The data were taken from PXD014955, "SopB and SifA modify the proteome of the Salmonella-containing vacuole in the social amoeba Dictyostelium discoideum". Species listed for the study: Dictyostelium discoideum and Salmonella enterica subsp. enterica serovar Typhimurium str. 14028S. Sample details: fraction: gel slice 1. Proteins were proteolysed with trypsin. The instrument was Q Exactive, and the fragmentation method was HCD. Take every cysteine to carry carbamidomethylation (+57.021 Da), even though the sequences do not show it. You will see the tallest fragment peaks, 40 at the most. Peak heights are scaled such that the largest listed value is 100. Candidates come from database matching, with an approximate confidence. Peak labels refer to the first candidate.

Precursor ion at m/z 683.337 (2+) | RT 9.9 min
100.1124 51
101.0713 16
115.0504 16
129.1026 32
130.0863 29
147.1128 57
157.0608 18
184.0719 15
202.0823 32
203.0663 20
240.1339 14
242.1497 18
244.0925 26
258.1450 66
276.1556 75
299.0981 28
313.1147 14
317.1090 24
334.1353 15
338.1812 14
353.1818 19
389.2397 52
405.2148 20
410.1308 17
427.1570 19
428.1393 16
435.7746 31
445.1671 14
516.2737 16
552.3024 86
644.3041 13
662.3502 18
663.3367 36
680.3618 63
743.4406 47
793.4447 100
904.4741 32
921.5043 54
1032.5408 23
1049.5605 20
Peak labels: {"y1": 147.1128, "y2": 276.1556, "y3": 389.2397, "y4": 552.3024, "y5": 680.3618, "y6": 793.4447, "y7": 921.5043, "y8": 1049.5605, "b2": 115.0504, "b3": 202.0823, "b4": 317.1090, "b5": 445.1671, "y1-18": 129.1026, "y1-17": 130.0863, "y2-18": 258.1450, "y5-18": 662.3502, "y5-17": 663.3367, "y7-17": 904.4741, "y8-17": 1032.5408, "b3-18": 184.0719, "b4-18": 299.0981, "b5-18": 427.1570, "b5-17": 428.1393, "SD internal": 203.0663, "QL internal": 242.1497, "DQ internal": 244.0925, "LQY internal": 405.2148, "immonium Q": 101.0713}
Assignment: GGSDQQLQYIEK, probability 99%
Mods: none
Elemental formula: C58H92N16O22
Explained intensity: 79%
Backbone bonds with an ion: 10 of 11
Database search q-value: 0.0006
Protein: WD40 repeat-containing protein (DDB_G0293070, Q54CB5)
Taxon: Dictyostelium discoideum